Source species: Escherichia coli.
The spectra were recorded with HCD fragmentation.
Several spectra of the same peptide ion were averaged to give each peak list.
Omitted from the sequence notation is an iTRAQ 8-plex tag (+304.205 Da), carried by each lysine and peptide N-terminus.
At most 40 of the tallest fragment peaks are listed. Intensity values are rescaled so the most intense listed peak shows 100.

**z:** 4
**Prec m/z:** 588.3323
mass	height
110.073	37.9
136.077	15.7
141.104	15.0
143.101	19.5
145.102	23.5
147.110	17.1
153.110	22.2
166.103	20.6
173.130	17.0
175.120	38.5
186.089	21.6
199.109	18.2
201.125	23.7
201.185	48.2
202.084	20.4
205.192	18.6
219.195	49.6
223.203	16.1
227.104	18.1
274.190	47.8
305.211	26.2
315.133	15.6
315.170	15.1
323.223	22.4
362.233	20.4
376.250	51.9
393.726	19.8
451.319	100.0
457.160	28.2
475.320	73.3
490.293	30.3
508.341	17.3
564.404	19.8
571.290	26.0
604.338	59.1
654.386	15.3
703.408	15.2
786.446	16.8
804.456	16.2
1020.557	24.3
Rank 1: GQNVTVISNLPEDDIK (0.99)
PTMs: only the fixed ones
Formula: C88[13C]14H172N26[15N]2O34
Calculated mass: 2349.3001 Da
Bond coverage: 8 of 15
Protein: Voltage-gated potassium channel Kch (kch, P31069)
Protein's organism: Escherichia coli
Marked peaks:
- 274.190: y2-NH3(2+)
- 305.211: tag ion
- 315.170: internal-NVT
- 362.233: b1
- 451.319: y1
- 457.160: internal-PEDD
- 490.293: b2
- 564.404: y2
- 604.338: b3
- 703.408: b4
- 786.446: b5-H2O
- 804.456: b5
- 1020.557: y6